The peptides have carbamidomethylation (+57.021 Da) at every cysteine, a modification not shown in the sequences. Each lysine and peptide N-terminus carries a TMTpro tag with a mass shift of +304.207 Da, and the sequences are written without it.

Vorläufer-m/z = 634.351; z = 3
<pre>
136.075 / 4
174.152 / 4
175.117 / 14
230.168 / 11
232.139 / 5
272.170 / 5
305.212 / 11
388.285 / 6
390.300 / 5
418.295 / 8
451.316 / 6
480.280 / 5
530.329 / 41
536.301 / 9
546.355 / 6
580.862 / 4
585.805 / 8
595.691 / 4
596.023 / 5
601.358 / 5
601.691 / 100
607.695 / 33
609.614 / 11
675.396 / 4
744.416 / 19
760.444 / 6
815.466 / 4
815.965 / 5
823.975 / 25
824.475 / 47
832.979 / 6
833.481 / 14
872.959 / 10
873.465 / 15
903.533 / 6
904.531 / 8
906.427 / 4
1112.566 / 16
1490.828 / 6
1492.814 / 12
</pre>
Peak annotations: y1 = 175.12, y2 = 232.14, y8 2+ = 530.33, b1 = 418.30, b2 = 546.36, b3 = 675.40, b4-H3PO4 = 744.42, a1 = 390.30, p-H3PO4 3+ = 601.69, cleaved tag = 305.21
First choice: IQES(+79.97)PGKVAAGR [99%]
Mods: phosphorylation on S4
Theoretical neutral mass: 1900.0429 Da
Matched intensity: 41%
Bonds covered: 6 of 11
Neutral mass: 1900.031 Da
Residues whose order the peaks leave open: P5-A10

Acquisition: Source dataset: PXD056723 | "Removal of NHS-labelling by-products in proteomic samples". The study covers Homo sapiens and Bos taurus. Sample details: strain: Expi293; material: cell line tryptic peptides; treatment: pooled quench conditions; extract: phosphopeptide enriched (Zr IMAC); pooled channels: Tris, hydroxylamine, methylamine quench. Enzymatic digestion was performed using trypsin. Data were collected with HCD fragmentation on Orbitrap Ascend.